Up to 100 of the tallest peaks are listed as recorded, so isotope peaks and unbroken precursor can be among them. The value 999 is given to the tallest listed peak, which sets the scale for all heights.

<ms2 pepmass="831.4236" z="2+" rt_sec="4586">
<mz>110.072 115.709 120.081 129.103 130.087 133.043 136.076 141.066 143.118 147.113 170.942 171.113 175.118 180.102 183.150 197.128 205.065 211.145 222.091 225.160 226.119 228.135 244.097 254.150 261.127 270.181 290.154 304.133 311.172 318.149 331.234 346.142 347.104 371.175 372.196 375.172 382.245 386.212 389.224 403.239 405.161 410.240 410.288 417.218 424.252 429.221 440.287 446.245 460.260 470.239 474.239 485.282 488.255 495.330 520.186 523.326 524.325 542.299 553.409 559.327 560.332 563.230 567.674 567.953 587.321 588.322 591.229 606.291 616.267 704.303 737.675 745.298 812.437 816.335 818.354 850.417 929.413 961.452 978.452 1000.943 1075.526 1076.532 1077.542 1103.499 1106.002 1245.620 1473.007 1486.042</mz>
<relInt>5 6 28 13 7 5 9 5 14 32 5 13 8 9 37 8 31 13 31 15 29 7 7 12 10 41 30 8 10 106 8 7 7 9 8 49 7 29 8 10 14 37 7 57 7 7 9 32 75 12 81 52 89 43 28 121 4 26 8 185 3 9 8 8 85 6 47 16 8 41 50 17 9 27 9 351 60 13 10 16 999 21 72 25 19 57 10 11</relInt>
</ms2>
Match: VGLM[+15.9949]GIPQPFC[+57.0215]DAIK (prob. 99%)
Elemental formula: C74H120N18O21S2
Theoretical neutral mass: 1660.8317 Da
Precursor mass error: +0.6 ppm
Share of listed intensity explained: 72%
Backbone bonds with an ion: 8 of 14
Measured neutral mass: 1660.833 Da
Assignments: 120.081: immonium F, 129.103: a2, 130.087: y1-NH3, 133.043: immonium C(cam), 143.118: internal GL-CO, 147.113: y1, 171.113: internal GL, 183.150: internal IP-CO, 205.065: internal M[+15.9949]G, 211.145: internal IP, 226.119: internal PQ, 261.127: internal LM[+15.9949], 270.181: b3, 318.149: internal GLM[+15.9949], 331.234: y3, 347.104: internal C[+57.0215]DA, 375.172: internal GLM[+15.9949]G, 389.224: a4, 405.161: internal PFC[+57.0215], 410.240: b5-CH4SO, 417.218: b4, 446.245: a5, 470.239: internal PQPF, 474.239: b5, 520.186: internal PFC[+57.0215]D, 523.326: b6-CH4SO, 524.325: b6-CH4SO 13C, 559.327: a6, 560.332: a6 13C, 587.321: b6, 588.322: b6 13C, 606.291: y5, 745.298: internal PQPFC[+57.0215]D, 812.437: b8, 850.417: y7, 961.452: y8-NH3, 1075.526: y9, 1076.532: y9 13C, 1245.620: y11

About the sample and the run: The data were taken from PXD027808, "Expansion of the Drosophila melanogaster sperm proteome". The sample material stems from Drosophila melanogaster. The sample: strain: w1118; material: sperm from seminal vesicles; time: 7 days old; medium: cornmeal medium. The sample was digested using trypsin. Instrument for these spectra: Q Exactive.